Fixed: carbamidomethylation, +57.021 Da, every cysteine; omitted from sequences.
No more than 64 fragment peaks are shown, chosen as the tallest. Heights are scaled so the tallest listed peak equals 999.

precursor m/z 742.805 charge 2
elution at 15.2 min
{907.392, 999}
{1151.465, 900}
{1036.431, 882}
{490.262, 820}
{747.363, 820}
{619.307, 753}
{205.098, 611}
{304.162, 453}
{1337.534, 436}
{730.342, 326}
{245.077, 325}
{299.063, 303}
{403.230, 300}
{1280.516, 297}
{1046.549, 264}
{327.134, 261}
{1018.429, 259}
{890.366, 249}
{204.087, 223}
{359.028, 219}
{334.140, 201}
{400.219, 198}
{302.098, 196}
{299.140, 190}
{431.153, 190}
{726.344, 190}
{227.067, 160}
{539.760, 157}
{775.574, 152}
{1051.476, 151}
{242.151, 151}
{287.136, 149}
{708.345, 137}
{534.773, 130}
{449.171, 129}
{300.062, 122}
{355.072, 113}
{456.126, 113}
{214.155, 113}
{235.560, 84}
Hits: {"FGEDECQESVER": "99%"}
Mods: only the fixed ones | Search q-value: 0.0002 | Observed mass: 1483.595 Da | Order not shown by the fragments: E11-R12
Fragment ions:
{907.392, 999} <y7>
{1151.465, 900} <y9>
{1036.431, 882} <y8>
{490.262, 820} <y4>
{747.363, 820} <y6>
{619.307, 753} <y5>
{205.098, 611} <b2>
{304.162, 453} <y2>
{1337.534, 436} <y11>
{730.342, 326} <y6-NH3>
{245.077, 325} <int(ED)>
{299.063, 303} <unassigned>
{403.230, 300} <y3>
{1280.516, 297} <y10>
{1046.549, 264} <unassigned>
{327.134, 261} <unassigned>
{1018.429, 259} <y8-H2O>
{890.366, 249} <y7-NH3>
{204.087, 223} <unassigned>
{359.028, 219} <unassigned>
{334.140, 201} <b3>
{400.219, 198} <unassigned>
{302.098, 196} <int(GED)>
{299.140, 190} <unassigned>
{431.153, 190} <b4-H2O>
{726.344, 190} <unassigned>
{227.067, 160} <int(ED-H2O)>
{539.760, 157} <unassigned>
{775.574, 152} <unassigned>
{1051.476, 151} <unassigned>
{242.151, 151} <unassigned>
{287.136, 149} <y2-NH3>
{708.345, 137} <unassigned>
{534.773, 130} <unassigned>
{449.171, 129} <b4>
{300.062, 122} <unassigned>
{355.072, 113} <unassigned>
{456.126, 113} <unassigned>
{214.155, 113} <unassigned>
{235.560, 84} <unassigned>

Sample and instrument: This sample is of Galleria mellonella origin. Saliva diluted in Tris-Cl/NaCl/DTT/glycerol buffer; tryptic peptides separated on Easy-nLC 1000 with PepMap C18 (15 cm), 60 min gradient; Q Exactive HF, data-dependent top-15 HCD, positive mode; Sequest/Proteome Discoverer search. Recorded for this sample: material: saliva; time: larva; medium: beeswax. Digest: trypsin. Note that the instrument was Q Exactive HF.